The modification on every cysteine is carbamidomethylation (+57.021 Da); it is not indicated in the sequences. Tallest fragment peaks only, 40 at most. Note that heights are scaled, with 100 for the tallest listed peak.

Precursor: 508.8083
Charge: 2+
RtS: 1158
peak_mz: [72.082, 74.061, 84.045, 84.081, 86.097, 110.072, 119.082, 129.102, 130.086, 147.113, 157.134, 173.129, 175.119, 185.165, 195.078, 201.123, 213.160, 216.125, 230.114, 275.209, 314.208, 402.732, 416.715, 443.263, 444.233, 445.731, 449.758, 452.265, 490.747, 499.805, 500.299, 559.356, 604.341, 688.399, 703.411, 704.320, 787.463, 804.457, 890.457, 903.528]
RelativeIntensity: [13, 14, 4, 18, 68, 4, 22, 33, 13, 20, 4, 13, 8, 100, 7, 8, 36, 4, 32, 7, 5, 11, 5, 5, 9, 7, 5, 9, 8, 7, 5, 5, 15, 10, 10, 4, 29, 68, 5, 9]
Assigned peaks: 72.082 (imm(V)), 74.061 (imm(T)), 84.081 (imm(K-NH3)), 86.097 (imm(L/I)), 129.102 (y1-H2O), 130.086 (y1-NH3), 147.113 (y1), 173.129 (internal VT-CO), 185.165 (a2), 201.123 (internal VT), 213.160 (b2), 275.209 (y2), 314.208 (b3), 402.732 (y7^2), 443.263 (y8-H2O^2), 452.265 (y8^2), 499.805 (p-H2O^2), 500.299 (p-NH3^2), 604.341 (y5), 703.411 (y6), 804.457 (y7), 903.528 (y8)
Rank 1: IVTVNNTKK
Estimated confidence: 99%
Competing matches: -
PTMs: none; Calculated monoisotopic mass: 1015.6026 Da; Error: -0.5 ppm; Intensity explained: 74%; Cleavages seen: 6 of 8; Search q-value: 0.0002; Species: Ectocarpus siliculosus; Measured neutral mass: 1015.602 Da; Order taken from the database: N5-T7

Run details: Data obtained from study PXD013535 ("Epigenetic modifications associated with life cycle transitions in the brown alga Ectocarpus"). Sampled organism(s): Ectocarpus siliculosus. Sample details: strain: Ec32; material: histones from isolated nuclei; extract: acid-extracted histones, SDS-PAGE gel band, protease digest. Digested with trypsin. MS2 spectra: HCD, acquired on Q Exactive HF-X.